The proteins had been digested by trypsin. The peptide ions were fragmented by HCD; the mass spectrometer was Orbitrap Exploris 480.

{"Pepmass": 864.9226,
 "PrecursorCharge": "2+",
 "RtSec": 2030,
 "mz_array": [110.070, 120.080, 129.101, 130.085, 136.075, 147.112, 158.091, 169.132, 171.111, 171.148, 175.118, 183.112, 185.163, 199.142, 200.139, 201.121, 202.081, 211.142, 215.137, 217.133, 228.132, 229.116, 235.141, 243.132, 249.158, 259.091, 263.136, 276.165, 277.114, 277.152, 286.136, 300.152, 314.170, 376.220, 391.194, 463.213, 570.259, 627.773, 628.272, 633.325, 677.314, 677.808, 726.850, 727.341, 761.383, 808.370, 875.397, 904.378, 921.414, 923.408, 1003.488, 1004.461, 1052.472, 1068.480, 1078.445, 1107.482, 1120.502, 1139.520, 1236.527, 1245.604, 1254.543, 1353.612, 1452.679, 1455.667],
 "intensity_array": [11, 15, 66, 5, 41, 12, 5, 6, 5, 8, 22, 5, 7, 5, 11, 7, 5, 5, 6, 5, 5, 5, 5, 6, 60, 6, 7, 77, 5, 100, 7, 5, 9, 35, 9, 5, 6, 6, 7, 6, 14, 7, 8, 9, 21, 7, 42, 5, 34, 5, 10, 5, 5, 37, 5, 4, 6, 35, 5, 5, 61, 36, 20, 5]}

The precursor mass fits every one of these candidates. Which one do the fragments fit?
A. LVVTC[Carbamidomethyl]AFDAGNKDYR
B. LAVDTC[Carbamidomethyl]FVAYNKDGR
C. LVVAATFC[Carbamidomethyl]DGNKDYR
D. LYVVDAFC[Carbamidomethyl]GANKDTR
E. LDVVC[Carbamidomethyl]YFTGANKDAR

Option: D; peptide: LYVVDAFC[Carbamidomethyl]GANKDTR. The b and y ion matches total 2 for A, 2 for B, 2 for C, 19 for D and 3 for E.

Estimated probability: 99%
Peak assignments:
120.080 F immonium
136.075 Y immonium
158.091 y1-NH3+
171.148 internal-VV-CO
175.118 y1+
199.142 internal-VV
235.141 internal-YV-CO
249.158 a2+
263.136 internal-YV
276.165 y2+
277.152 b2+
286.136 internal-VDA
314.170 internal-VVD
376.220 b3+
391.194 y3+
570.259 y10++
627.773 y11++
628.272 y11++ iso1
633.325 y5+
677.314 y12++
726.850 y13++
727.341 b13++
761.383 y7+
808.370 y14++
904.378 y8-NH3+
921.414 y8+
1068.480 y9+
1139.520 y10+
1236.527 y11-H2O+
1254.543 y11+
1353.612 y12+
1452.679 y13+